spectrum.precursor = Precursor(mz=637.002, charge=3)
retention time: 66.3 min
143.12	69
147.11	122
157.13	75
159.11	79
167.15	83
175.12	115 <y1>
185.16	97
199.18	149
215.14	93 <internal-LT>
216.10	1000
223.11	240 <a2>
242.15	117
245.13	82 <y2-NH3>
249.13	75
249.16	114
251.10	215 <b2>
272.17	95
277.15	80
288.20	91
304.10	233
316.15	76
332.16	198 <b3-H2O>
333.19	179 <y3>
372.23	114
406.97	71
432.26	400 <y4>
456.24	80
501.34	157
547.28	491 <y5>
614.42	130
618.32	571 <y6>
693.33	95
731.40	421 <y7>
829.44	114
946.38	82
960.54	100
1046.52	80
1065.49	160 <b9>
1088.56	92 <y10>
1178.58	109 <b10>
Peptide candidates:
#1 YSVLTEKDEILADVASR (0.99)
Mods: none; Molecular formula: C83H137N21O30; Monoisotopic mass: 1907.9840 Da; Protein match: Cysteine protease ATG4B (ATG4B, Q6PZ03); Location: 33-49; Stretches of unproven order: Y1-S2, V3-K7, D8-E9, A15-S16

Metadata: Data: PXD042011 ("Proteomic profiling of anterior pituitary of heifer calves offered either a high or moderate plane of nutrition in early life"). Organism: Bos taurus. Recorded for this sample: material: anterior pituitary; treatment: high plane of nutrition; time: 21 weeks of age. The digest was prepared with trypsin. Instrument: Q Exactive HF; fragmentation: HCD.